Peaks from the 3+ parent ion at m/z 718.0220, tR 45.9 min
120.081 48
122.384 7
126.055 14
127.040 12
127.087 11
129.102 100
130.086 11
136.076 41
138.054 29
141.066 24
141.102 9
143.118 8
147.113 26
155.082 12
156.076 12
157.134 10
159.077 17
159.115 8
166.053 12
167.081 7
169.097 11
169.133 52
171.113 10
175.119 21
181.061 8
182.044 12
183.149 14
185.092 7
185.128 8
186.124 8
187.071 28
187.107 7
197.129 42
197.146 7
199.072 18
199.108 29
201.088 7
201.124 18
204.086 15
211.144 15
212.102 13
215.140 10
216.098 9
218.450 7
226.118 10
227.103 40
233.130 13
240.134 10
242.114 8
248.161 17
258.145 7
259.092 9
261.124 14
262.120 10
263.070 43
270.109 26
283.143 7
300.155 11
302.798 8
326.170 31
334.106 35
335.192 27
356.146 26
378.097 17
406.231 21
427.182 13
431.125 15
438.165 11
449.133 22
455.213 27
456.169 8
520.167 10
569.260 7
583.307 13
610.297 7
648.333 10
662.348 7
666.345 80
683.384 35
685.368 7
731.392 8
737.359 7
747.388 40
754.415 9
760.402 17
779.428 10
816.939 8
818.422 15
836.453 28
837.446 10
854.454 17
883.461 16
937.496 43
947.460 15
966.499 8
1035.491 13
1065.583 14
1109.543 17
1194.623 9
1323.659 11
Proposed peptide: ADM(ox)DALPVEEKTGLPYASTK
Match confidence: 0.99
Modified residues: oxidation on M3
Chemical formula: C93H150N22O34S
Theoretical neutral mass: 2151.0406 Da
Explained intensity: 42%
Backbone bonds with an ion: 16 of 19
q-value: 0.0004
Order not shown by the fragments: A1-D2, P7-V8, P15-Y16
Interpreted peaks: y1+ 147.11 | y2+ 248.16 | y3+ 335.19 | y4+ 406.23 | y6+ 666.35 | y7+ 779.43 | y8+ 836.45 | y9+ 937.50 | y10+ 1065.58 | y11+ 1194.62 | y12+ 1323.66 | y12++ 662.35 | y14++ 760.40 | y15++ 816.94 | b2+ 187.07 | b3+ 334.11 | b4+ 449.13 | b5+ 520.17 | y1-H2O+ 129.10 | y1-NH3+ 130.09 | y6-H2O+ 648.33 | b3-CH4SO+ 270.11 | b4-H2O+ 431.13 | b5-CH4SO+ 456.17 | b6-CH4SO+ 569.26 | a2+ 159.08 | internal DAL 300.16 | internal PVE 326.17 | internal DM(ox)D 378.10 | internal PVEE 455.21 | internal PVEEK 583.31 | imm. Y 136.08

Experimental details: Sample conditions: material: conidial surface peptides (trypsin shaving); medium: potato dextrose agar. The protein sample was treated with trypsin for digestion. Tandem mass spectra were obtained on Q Exactive HF.